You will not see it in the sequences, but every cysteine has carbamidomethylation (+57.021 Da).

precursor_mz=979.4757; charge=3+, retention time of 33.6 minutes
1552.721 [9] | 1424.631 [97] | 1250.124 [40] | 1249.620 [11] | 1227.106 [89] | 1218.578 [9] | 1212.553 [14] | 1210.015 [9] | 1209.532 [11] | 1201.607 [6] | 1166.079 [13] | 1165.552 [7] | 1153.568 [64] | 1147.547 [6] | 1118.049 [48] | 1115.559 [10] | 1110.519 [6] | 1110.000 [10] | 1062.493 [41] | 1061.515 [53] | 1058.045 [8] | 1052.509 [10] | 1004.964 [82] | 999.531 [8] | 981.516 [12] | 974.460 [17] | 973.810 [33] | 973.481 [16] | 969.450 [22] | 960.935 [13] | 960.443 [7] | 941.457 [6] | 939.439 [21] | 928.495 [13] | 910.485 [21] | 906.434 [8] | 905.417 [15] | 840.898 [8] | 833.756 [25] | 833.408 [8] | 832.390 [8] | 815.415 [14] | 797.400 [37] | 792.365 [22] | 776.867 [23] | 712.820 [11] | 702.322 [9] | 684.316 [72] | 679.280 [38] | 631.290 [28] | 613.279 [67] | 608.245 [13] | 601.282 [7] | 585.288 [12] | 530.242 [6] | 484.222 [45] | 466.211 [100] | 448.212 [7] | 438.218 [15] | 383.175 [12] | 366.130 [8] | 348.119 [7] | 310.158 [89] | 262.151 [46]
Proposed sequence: EK[+226.0776]FALLAQEQKPDCLFIACADSR
Conf.: 0.90
Chemical formula: C128H202N34O39S3
Calculated mass: 2935.4031 Da
Bonds covered: 18 of 22
Precursor neutral mass: 2935.405 Da
Assignments: 262.15 y(2) | 448.21 y(4) | 466.21 b(2)-18 | 484.22 b(2) | 608.25 y(5) | 613.28 b(3)-18 | 631.29 b(3) | 679.28 y(6) | 684.32 b(4)-18 | 702.32 b(4) | 712.82 y(12)(2+) | 776.87 y(13)(2+) | 792.37 y(7) | 797.40 b(5)-18 | 815.42 b(5) | 832.39 y(14)-17(2+) | 840.90 y(14)(2+) | 905.42 y(15)(2+) | 910.49 b(6)-18 | 928.50 b(6) | 939.44 y(8) | 960.44 y(16)-18(2+) | 960.94 y(16)-17(2+) | 969.45 y(16)(2+) | 973.48 prec-18(3+) | 973.81 prec-17(3+) | 981.52 b(7)-18 | 999.53 b(7) | 1004.96 y(17)(2+) | 1052.51 y(9) | 1061.52 y(18)(2+) | 1118.05 y(19)(2+) | 1153.57 y(20)(2+) | 1212.55 y(10) | 1218.58 y(21)-17(2+) | 1227.11 y(21)(2+) | 1424.63 y(12) | 1552.72 y(13)

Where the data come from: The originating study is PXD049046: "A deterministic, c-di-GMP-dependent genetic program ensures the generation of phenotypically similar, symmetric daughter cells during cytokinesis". Sample origin: Myxococcus xanthus. The sample: material: cells; treatment: biotin 100 µM and cephalexin 35 µg/ml; time: 4 h; medium: 1% CTT liquid medium; extract: streptavidin enrichment of biotinylated proteins, on-bead tryptic digest. Proteolysis was carried out with trypsin. Instrument and fragmentation method: Orbitrap Exploris 480, HCD.